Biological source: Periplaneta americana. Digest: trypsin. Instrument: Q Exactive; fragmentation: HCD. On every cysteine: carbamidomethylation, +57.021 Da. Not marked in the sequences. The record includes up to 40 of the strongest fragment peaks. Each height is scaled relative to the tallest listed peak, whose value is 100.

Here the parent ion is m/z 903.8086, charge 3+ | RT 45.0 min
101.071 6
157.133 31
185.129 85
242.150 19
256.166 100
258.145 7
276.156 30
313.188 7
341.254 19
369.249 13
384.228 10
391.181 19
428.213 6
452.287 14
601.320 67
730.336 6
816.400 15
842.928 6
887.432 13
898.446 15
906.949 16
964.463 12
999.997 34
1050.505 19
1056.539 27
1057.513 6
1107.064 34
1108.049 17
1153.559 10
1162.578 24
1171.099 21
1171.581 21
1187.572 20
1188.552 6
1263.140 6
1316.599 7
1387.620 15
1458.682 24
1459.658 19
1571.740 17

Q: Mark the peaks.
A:
ion	m/z
y2	276.16
y3	391.18
y5	601.32
y7	816.40
y8	887.43
y9	1050.51
y10	1187.57
y11	1316.60
y13	1458.68
y14	1571.74
y15^2	842.93
y16^2	906.95
y17^2	964.46
y18^2	1000.00
y19^2	1056.54
y20^2	1107.06
y21^2	1171.10
y23^2	1263.14
b2	185.13
b3	256.17
b4	369.25
y2-18	258.15
y16-17^2	898.45
y21-17^2	1162.58
a2	157.13
a4	341.25
int(LQ)	242.15
int(ALQ)	313.19
int(LADQ)	428.21
immonium Q	101.07

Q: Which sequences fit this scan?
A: IAALQTLADQLIAAEHYASQPIDEK (very strong)

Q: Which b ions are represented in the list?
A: b2, b3 and b4.

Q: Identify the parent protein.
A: Per a allergen (ANN_13059, A0ABQ8TJC0), residues 309 to 333.

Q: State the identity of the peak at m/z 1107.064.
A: The peak at m/z 1107.064 is y20^2: the last 20 residues (TLADQLIAAEHYASQPIDEK), charge 2+.